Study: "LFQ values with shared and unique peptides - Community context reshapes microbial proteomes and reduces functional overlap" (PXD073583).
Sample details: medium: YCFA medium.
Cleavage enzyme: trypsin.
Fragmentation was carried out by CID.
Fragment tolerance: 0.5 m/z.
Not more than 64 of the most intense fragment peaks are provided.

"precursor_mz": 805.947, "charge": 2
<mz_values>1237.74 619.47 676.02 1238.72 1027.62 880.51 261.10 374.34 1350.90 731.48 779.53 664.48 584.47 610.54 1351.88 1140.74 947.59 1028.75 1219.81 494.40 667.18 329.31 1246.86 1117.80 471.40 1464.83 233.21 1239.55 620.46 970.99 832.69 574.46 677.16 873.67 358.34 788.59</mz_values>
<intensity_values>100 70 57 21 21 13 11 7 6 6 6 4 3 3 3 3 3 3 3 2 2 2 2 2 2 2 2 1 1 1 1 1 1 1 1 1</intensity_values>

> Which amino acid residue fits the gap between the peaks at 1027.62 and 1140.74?
The match is leucine or isoleucine (L/I): gap 113.12, residue mass 113.08.

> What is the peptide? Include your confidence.
LFLPIFTDGIEFAK
Confidence in the match: high, 99%

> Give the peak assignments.
494.40  y4
664.48  y6
779.53  y7
880.51  y8
1027.62  y9
1140.74  y10
1237.74  y11
619.47  y11++
1350.90  y12
676.02  y12++
261.10  b2
374.34  b3
471.40  b4
584.47  b5
731.48  b6
832.69  b7
947.59  b8
1117.80  b10
1246.86  b11
1464.83  b13
1219.81  y11-H2O
610.54  y11-H2O++
667.18  y12-H2O++
1028.75  y9 M+1
1238.72  y11 M+1
1351.88  y12 M+1

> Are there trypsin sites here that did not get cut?
None were missed.

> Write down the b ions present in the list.
b2, b3, b4, b5, b6, b7, b8, b10, b11 and b13.